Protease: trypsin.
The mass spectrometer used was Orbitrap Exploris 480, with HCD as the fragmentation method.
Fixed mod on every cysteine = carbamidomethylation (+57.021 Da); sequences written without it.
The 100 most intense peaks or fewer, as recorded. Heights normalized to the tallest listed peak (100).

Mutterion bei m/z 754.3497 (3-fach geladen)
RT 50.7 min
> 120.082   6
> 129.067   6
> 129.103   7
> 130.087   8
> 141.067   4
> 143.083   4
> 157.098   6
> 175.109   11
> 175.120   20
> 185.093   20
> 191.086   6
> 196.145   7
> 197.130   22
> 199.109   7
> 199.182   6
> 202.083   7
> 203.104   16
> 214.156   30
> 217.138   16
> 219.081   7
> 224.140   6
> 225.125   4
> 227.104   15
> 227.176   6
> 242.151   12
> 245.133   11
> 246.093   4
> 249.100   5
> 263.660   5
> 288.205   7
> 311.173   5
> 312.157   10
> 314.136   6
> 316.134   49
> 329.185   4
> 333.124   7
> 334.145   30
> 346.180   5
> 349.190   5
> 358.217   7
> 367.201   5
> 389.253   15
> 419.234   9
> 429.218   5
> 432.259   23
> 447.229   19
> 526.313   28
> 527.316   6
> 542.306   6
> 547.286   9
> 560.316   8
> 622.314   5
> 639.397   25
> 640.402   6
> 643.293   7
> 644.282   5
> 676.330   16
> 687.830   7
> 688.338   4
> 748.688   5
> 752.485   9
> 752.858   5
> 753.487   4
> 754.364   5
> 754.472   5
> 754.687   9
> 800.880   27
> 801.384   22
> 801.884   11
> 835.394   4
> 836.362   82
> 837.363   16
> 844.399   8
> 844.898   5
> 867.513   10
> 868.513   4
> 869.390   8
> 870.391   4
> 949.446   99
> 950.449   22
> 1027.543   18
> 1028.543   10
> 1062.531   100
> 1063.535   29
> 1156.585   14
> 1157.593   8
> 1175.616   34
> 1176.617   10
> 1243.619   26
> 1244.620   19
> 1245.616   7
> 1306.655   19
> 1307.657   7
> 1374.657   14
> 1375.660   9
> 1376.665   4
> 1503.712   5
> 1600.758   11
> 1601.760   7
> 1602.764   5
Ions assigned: y1 175.120, a2 214.156, b2-H2O 224.140, b2-NH3 225.125, b2 242.151, y4^2+ 263.660, y2 288.205, b3-H2O 311.173, b3-NH3 312.157, internal-SPE 314.136, b3 329.185, internal-SMN 333.124, y3 389.253, y4 526.313, y4 M+1 527.316, y10^2+ 622.314, y5 639.397, y5 M+1 640.402, b6-H2O 643.293, y11^2+ 687.830, y11^2+ M+1 688.338, y6 752.485, y6 M+1 753.487, y13^2+ 800.880, y13^2+ M+1 801.384, y13^2+ M+2 801.884, y14-H2O^2+ 835.394, y14^2+ 844.399, y14^2+ M+1 844.898, y7 867.513, y7 M+1 868.513, b8-H2O 869.390, b8-H2O M+1 870.391, y8 1027.543, y8 M+1 1028.543, y9 1156.585, y9 M+1 1157.593, y10 1243.619, y10 M+1 1244.620, y10 M+2 1245.616, y11 1374.657, y11 M+1 1375.660, y11 M+2 1376.665, y12 1503.712, y13 1600.758, y13 M+1 1601.760, y13 M+2 1602.764
Leading candidate: QLSMNSPEMSECDILHTLR
Posterior probability: 99%
Modified residues: only the fixed ones
Monoisotopic mass: 2260.0286 Da
Precursor error: -0.6 ppm
Matched intensity: 37%
Bond coverage: 16 of 18
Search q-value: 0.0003
Neutral mass: 2260.027 Da
Order not shown by the fragments: Q1-L2, M4-N5